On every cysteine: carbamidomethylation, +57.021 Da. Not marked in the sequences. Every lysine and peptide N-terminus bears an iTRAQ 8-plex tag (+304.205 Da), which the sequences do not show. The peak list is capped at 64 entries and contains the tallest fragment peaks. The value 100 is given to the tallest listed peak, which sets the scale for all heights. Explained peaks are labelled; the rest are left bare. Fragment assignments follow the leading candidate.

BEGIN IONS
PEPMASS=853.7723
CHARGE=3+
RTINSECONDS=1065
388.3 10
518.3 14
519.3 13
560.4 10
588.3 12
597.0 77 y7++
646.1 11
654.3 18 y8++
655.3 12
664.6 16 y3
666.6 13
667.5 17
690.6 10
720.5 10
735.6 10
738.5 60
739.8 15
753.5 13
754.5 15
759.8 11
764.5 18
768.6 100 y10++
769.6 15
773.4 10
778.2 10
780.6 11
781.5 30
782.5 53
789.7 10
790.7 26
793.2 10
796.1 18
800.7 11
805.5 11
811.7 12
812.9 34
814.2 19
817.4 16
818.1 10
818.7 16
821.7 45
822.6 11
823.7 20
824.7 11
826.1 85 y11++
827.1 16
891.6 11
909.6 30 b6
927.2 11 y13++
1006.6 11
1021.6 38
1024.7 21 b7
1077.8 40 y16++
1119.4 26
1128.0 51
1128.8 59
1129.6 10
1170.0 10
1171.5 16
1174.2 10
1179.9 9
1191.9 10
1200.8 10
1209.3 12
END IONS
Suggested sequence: TLSTSDDVEDRENEKGR (0.99)
Mods: only the fixed ones; Molecular formula: C90[13C]14H175N31[15N]2O41; Calculated monoisotopic mass: 2558.3034 Da; Error: -3.2 ppm; Matched intensity: 29%; Bond coverage: 7 of 16; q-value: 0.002; Protein: Exocyst complex component 4 (Exoc4, Q62824); Protein positions: 30-46

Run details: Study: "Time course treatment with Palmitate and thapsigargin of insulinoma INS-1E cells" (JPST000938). Sample species: Rattus rattus. Experimental condition: material: INS-1E insulinoma cells; strain: INS-1E. Digest: trypsin. Data were collected with CID fragmentation on LTQ Orbitrap Velos. Fragment tolerance: 0.5 m/z.